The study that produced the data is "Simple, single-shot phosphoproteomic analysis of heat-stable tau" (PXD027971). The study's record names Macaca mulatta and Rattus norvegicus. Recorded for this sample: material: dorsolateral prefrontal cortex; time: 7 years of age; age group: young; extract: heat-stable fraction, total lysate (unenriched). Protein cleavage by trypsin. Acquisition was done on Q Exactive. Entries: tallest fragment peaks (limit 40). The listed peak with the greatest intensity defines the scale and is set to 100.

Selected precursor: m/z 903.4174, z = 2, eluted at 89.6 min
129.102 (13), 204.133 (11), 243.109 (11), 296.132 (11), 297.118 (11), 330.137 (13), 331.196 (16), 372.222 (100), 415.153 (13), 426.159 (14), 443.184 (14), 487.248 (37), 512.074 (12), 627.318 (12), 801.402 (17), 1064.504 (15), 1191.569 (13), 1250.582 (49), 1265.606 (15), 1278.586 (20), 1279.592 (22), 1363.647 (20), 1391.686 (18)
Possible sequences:
  NGNELSDFQTNVDPAGK (90%)
Modifications: none; Elemental formula: C75H116N22O30; Monoisotopic mass: 1804.8228 Da; Intensity explained: 55%; Measured neutral mass: 1804.820 Da; Order not fixed by the main ion series: N1-E4, D7-Q9, T10-V12, P14-A15, G16-K17
What each peak is:
129.102 13 y1-H2O
204.133 11 y2
243.109 11 unassigned
296.132 11 unassigned
297.118 11 unassigned
330.137 13 unassigned
331.196 16 unassigned
372.222 100 y4
415.153 13 b4
426.159 14 unassigned
443.184 14 unassigned
487.248 37 y5
512.074 12 unassigned
627.318 12 unassigned
801.402 17 y8
1064.504 15 unassigned
1191.569 13 y11
1250.582 49 unassigned
1265.606 15 unassigned
1278.586 20 y12
1279.592 22 y12 isotope
1363.647 20 unassigned
1391.686 18 y13